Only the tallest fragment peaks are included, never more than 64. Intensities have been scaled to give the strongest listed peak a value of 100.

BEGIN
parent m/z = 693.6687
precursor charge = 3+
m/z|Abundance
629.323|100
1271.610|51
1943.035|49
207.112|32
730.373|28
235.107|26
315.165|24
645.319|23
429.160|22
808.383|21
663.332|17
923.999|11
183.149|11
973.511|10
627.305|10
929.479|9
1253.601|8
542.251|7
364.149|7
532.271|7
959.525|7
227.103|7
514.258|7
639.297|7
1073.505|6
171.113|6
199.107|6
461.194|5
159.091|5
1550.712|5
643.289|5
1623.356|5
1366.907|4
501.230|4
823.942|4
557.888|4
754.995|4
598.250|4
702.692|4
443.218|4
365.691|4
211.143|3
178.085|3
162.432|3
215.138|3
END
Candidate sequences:
1) AYSFEPIPTDDLTPEQQK (fairly confident, 90%)
Modified residues: none
Chemical formula: C93H139N21O33
Error: -0.1 ppm
Share of listed intensity explained: 68%
Precursor neutral mass: 2077.984 Da
Residues the ladder does not order: A1-Y2, S3-E5, P6-I7, P8-T9, D10-L12, E15-K18
Fragment ions:
* 532.271 = y(4)
* 629.323 = y(5)
* 315.165 = y(5)^2
* 730.373 = y(6)
* 365.691 = y(6)^2
* 1073.505 = y(9)
* 1271.610 = y(11)
* 235.107 = b(2)
* 598.250 = b(5)
* 808.383 = b(7)
* 514.258 = y(4)-H2O
* 1253.601 = y(11)-H2O
* 627.305 = y(11)-H2O^2
* 207.112 = a(2)
* 171.113 = internal PT-CO
* 183.149 = internal PI-CO
* 199.107 = internal PT
* 211.143 = internal PI
* 215.138 = internal LT
* 227.103 = internal EP
* 364.149 = internal SFE
* 429.160 = internal PTDD
* 639.297 = internal PIPTDD
* 643.289 = internal PTDDLT

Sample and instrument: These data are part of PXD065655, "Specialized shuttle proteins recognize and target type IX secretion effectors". organism=Flavobacterium johnsoniae. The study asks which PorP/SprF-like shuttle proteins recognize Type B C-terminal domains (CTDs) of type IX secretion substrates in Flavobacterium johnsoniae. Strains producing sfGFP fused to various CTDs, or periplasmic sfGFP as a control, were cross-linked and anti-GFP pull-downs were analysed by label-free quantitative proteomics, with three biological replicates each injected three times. Sample conditions: strain: CJ1827 (streptomycin-resistant derivative of ATCC 17061); material: cell lysate; medium: Casitone Yeast Extract (CYE); extract: anti-GFP co-immunoprecipitation after DSSO cross-linking. The protease here was trypsin. Instrument = Q Exactive Plus. Note that fragments of known charge are reported as if singly charged.